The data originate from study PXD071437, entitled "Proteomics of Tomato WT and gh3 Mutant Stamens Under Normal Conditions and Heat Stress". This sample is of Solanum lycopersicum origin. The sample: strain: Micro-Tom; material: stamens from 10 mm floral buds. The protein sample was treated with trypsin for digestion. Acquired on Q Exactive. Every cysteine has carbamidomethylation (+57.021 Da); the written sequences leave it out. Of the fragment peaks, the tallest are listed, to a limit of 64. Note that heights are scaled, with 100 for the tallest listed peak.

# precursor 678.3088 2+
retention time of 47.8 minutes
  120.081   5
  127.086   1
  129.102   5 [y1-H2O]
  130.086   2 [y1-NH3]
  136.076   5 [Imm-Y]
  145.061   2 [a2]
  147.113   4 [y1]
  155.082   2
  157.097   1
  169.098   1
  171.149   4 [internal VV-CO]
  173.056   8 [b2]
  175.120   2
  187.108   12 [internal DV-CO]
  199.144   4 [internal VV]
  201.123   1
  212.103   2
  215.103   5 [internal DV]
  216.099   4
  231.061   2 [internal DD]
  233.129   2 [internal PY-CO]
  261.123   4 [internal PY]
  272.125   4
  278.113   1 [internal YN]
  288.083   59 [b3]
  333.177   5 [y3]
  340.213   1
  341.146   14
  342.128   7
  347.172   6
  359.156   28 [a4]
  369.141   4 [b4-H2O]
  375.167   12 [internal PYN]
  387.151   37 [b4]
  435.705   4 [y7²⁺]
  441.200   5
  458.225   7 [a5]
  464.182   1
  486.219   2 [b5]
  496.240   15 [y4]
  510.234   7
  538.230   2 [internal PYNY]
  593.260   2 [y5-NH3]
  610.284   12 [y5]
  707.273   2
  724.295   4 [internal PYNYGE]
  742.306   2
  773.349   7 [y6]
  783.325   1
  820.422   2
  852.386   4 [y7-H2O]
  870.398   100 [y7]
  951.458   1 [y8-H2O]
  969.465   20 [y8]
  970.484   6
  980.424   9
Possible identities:
- GDDVVPYNYGEK | 0.99
Precursor mass error: -0.8 ppm; Explained intensity: 82%; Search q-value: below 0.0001; Protein match: Phospholipase/carboxylesterase/thioesterase domain-containing protein (A0A3Q7J2K6); Position in protein: 198-209; Taxon: Solanum lycopersicum; Precursor neutral mass: 1354.603 Da; Order not fixed by the main ion series: G1-D2, G10-E11